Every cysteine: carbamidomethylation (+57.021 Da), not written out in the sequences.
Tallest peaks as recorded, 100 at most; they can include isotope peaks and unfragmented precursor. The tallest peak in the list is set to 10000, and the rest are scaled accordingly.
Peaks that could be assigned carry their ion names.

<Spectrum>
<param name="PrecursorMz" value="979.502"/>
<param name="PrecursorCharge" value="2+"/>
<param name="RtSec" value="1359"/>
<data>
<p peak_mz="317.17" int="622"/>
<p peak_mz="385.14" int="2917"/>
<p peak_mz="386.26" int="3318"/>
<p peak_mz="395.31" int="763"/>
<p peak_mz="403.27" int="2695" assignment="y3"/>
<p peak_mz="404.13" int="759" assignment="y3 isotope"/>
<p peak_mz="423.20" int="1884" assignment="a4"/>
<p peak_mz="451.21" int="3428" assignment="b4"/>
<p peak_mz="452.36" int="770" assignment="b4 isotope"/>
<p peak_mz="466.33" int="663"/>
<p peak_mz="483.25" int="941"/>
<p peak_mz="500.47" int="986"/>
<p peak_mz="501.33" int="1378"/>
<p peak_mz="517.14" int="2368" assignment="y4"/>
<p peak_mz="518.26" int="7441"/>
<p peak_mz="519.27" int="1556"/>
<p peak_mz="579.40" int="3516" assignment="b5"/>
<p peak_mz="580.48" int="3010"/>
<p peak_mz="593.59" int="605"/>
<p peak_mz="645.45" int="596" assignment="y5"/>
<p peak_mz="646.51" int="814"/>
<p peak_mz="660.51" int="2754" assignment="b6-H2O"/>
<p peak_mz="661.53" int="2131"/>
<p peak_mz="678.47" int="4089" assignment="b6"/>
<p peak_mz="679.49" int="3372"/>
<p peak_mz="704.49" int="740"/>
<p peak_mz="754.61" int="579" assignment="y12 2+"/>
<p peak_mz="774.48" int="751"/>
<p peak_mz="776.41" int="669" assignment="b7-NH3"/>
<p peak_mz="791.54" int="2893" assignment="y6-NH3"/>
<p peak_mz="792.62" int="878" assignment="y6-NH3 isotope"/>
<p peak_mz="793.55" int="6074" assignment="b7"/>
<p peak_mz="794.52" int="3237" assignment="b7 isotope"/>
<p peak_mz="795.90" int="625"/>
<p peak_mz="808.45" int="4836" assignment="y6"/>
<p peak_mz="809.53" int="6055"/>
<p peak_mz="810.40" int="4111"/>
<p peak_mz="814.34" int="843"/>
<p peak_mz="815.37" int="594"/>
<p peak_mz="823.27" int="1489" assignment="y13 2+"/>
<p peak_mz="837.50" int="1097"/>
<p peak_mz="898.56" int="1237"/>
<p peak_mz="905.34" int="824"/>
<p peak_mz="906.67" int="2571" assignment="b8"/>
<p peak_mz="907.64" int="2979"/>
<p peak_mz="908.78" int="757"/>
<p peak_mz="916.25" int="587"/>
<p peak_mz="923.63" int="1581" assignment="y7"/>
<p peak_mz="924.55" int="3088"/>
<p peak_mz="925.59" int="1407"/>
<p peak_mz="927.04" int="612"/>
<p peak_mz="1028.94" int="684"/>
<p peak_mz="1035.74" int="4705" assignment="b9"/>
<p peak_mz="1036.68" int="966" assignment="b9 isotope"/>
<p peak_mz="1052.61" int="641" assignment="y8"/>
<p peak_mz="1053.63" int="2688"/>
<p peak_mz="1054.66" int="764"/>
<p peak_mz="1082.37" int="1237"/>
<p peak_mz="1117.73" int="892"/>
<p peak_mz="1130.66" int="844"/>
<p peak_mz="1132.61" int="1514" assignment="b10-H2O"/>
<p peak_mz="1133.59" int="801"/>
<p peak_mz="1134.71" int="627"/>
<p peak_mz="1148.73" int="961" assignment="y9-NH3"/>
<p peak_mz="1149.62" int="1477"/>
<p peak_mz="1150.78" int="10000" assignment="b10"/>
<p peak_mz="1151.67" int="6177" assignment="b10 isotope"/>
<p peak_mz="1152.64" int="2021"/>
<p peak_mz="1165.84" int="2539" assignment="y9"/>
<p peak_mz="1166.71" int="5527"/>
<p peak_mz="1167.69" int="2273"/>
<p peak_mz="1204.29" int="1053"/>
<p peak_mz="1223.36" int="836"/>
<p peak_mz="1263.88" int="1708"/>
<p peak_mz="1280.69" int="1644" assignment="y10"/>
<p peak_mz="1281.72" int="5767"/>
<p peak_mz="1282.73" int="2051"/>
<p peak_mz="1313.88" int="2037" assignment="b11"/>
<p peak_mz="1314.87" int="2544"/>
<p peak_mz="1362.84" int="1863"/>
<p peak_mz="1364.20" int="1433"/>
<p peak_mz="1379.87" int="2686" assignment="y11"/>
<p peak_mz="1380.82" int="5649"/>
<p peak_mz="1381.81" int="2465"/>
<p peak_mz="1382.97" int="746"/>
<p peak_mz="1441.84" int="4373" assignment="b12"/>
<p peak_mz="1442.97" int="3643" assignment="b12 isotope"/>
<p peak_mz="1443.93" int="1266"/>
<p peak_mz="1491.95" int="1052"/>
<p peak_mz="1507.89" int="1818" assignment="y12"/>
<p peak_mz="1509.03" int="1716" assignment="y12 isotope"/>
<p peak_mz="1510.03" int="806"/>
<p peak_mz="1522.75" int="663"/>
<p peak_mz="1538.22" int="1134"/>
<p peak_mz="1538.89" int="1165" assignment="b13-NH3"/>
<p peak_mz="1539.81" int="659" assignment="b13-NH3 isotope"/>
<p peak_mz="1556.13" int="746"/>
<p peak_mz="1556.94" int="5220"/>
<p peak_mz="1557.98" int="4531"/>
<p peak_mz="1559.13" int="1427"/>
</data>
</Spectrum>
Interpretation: ALEHKVDLEDYKNQQK (confidence 0.99)
PTMs: none | Explained intensity: 44% | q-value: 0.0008 | Observed mass: 1956.989 Da | Residues whose order the peaks leave open: A1-E3, Q14-K16

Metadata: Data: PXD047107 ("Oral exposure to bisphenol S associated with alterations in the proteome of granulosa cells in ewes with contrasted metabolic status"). The specimen is from Ovis aries. Granulosa cells lysed in SDS buffer; 50 µg protein run on SDS-PAGE, cut into 4 strips, in-gel reduced, alkylated, trypsin digested, C18 cleaned; nanoLC (C18, 90 min gradient) on LTQ Orbitrap Velos Pro, positive DDA top-20 CID. Enzyme used for proteolysis: trypsin. These spectra were measured on LTQ Orbitrap Velos. Fragments were measured at unit resolution, so match them within 0.5 m/z.